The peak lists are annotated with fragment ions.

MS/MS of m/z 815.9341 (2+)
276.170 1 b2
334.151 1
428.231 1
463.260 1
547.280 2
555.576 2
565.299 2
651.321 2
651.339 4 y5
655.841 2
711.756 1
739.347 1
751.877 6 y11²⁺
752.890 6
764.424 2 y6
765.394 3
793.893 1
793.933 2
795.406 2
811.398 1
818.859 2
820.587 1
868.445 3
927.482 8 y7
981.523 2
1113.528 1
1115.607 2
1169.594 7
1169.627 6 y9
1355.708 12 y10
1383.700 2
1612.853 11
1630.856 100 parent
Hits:
1. KFWGK[+57.0215]YLYEIAR, probability 0.40

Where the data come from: The sample was sourced from Mus musculus. Sample details: material: zona pellucida from MII oocytes. The protease here was trypsin.